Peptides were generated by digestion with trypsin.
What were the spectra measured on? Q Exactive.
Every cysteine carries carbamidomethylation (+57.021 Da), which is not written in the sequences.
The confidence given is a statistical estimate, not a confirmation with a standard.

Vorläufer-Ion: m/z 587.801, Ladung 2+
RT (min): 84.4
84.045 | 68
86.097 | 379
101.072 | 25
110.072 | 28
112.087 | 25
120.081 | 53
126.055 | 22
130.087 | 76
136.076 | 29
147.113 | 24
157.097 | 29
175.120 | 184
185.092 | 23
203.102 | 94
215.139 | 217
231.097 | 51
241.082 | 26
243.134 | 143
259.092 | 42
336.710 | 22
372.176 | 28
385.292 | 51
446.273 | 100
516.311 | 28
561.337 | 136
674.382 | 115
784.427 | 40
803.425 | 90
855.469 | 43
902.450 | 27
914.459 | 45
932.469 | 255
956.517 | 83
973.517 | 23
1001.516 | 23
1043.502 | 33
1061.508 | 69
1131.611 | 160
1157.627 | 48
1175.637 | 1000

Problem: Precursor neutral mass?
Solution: M = (m/z − 1.00728) × 2 = 1173.587 Da.

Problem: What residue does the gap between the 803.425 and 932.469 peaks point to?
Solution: gap=129.044; residue=glutamate (E); residue mass=129.043

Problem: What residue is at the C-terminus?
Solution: R = arginine.

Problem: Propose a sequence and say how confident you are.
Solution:
* LEEEIDSLAR [almost certain, 99%]

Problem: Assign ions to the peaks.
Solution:
| m/z | ion |
|---|---|
| 84.045 | immonium E-H2O |
| 86.097 | immonium L/I |
| 112.087 | immonium R-NH3 |
| 175.120 | y1 |
| 215.139 | a2 |
| 231.097 | internal EE-CO |
| 241.082 | internal EE-H2O |
| 243.134 | b2 |
| 259.092 | internal EE |
| 372.176 | b3 |
| 446.273 | y4 |
| 674.382 | y6 |
| 803.425 | y7 |
| 914.459 | y8-H2O |
| 932.469 | y8 |
| 1043.502 | y9-H2O |
| 1061.508 | y9 |

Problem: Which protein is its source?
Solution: Neural proliferation differentiation and control protein 1 (Npdc1, F7EWX9), residues 95 to 104.